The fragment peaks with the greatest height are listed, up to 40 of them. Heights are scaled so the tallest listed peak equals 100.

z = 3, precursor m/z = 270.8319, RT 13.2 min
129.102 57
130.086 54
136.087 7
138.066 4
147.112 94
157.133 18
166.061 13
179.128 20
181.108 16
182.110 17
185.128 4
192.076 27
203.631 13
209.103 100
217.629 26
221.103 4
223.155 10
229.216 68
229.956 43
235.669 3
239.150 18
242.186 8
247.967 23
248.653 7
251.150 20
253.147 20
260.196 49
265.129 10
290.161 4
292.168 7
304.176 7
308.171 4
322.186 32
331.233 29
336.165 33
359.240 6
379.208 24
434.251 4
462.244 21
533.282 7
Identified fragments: y1 (147.112), y2 (260.196), y3 (331.233), b2 (209.103), b3 (322.186), b4 (379.208), y1-H2O (129.102), y1-NH3 (130.086), y2-H2O (242.186), b3-H2O (304.176), b5-H2O (462.244), b6-H2O (533.282), a2 (181.108), int AL-CO (157.133), int AL (185.128), int HL-CO (223.155), int HL (251.150), int HLG (308.171)
Best hit: AHLGTALK
Confidence: 99%
Molecular formula: C36H63N11O10
Monoisotopic mass: 809.4759 Da
Backbone bonds with an ion: 6 of 7
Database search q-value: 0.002
Protein: Small ribosomal subunit protein uS12 (RPS23, P62266)
Protein positions: 30-37
Observed mass: 809.474 Da

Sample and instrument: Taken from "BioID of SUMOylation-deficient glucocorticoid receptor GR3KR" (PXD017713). The sample material stems from Homo sapiens. Conditions of this sample: strain: Flp-In 293 T-REx; material: cells; genotype: BirA*-GR3KR SUMOylation-deficient glucocorticoid receptor (K277,293,703R), tetracycline-inducible; treatment: dexamethasone; time: 6 h; extract: Strep-Tactin biotin pull-down. Digestion protease: trypsin. Acquired on LTQ Orbitrap Elite with HCD.